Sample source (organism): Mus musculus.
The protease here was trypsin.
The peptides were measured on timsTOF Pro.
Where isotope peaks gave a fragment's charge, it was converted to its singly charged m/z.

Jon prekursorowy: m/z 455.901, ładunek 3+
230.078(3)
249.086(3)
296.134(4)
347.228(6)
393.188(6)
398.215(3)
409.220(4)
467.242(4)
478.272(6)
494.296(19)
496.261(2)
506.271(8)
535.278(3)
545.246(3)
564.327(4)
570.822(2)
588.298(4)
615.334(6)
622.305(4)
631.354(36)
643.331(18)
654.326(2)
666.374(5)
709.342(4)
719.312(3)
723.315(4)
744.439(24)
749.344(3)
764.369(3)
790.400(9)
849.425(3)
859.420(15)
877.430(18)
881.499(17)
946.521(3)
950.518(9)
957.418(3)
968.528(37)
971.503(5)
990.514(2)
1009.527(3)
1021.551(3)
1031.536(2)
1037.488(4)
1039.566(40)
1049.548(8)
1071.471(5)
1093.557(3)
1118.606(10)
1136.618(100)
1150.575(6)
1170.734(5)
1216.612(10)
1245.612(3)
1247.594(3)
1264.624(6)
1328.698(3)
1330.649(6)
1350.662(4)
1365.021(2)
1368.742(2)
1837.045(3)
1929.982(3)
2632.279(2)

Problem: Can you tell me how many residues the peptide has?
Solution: Residue count: 12.

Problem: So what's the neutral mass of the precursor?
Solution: Neutral mass: 1364.681 Da; formula: (m/z − 1.00728) × 3.

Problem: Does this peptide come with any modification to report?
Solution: No reportable modification.

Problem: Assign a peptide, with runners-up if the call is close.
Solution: DNPASHLHFSIK (99%)

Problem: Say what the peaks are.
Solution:
m/z 1136.618: y10+
m/z 1039.566: y9+
m/z 968.528: y8+
m/z 631.354: y5+
m/z 744.439: y6+
m/z 494.296: y4+
m/z 643.331: internal PASHLH
m/z 881.499: y7+
m/z 1118.606: y10-H2O+
m/z 950.518: y8-H2O+
m/z 506.271: internal PASHL
m/z 347.228: y3+
m/z 393.188: internal PASH
m/z 409.220: internal ASHL
m/z 296.134: internal ASH
m/z 230.078: b2+
m/z 535.278: internal HLHF
m/z 398.215: internal LHF
m/z 1021.551: y9-H2O+

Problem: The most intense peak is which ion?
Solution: m/z 1136.618 is labelled y10+, which refers to the last 10 residues (PASHLHFSIK), charge 1+.

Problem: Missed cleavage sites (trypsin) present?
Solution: No site was missed.

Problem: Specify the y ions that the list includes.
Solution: y3, y4, y5, y6, y7, y8, y9 and y10.